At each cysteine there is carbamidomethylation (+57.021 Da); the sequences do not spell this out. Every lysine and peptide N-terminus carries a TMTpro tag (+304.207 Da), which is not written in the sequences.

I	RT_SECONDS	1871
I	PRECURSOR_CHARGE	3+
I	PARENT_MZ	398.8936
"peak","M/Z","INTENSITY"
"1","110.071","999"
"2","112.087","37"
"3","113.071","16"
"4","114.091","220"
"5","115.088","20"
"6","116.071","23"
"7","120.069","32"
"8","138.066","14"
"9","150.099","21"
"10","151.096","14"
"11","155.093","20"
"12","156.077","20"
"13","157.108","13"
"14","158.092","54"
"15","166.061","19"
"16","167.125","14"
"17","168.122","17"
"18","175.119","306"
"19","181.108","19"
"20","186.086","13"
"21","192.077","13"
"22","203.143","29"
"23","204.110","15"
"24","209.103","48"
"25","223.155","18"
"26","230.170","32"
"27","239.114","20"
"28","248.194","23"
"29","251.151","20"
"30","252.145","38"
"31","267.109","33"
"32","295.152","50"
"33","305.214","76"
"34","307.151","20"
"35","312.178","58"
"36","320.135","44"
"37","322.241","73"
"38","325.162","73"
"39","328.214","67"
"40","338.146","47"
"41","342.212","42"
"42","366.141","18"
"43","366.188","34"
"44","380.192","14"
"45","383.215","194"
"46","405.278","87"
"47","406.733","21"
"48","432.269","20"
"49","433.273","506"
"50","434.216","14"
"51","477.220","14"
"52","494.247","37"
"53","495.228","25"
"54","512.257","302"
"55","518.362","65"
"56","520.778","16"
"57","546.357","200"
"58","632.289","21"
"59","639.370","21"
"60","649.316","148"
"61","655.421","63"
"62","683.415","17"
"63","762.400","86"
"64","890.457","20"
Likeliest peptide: QLHEAHR, probability 99%
Precursor mass error: -0.0 ppm
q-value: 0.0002
Protein match: Dystrophin (DMD, P11532)
Protein's organism: Homo sapiens
Neutral mass: 1193.659 Da
Residues whose order the peaks leave open: none
Ions assigned: y1+ 175.119, y2+ 312.178, y3+ 383.215, y4+ 512.257, y5+ 649.316, y5++ 325.162, y6+ 762.400, b1+ 433.273, b2+ 546.357, b3+ 683.415, b3++ 342.212, b4++ 406.733, y1-H2O+ 157.108, y1-NH3+ 158.092, y2-NH3+ 295.152, y3-NH3+ 366.188, y4-H2O+ 494.247, y4-NH3+ 495.228, y5-NH3+ 632.289, a1+ 405.278, a2+ 518.362, a3+ 655.421, int AH-CO 181.108, int AH 209.103, int LH-CO 223.155, int HE-CO 239.114, int LH 251.151, int HE 267.109, int HEA-H2O 320.135, int HEA 338.146, int LHE 380.192, imm(H) 110.071, imm(R-NH3) 112.087, whole tag 305.214

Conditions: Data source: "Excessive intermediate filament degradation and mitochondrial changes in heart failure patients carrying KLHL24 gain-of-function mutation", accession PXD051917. Derived from Homo sapiens. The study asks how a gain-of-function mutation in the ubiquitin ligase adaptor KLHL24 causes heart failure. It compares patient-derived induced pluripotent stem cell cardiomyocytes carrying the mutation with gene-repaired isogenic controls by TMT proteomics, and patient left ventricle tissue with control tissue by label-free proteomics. The peptides result from digestion with trypsin. Tandem mass spectra were obtained on Orbitrap Exploris 480 by means of HCD fragmentation.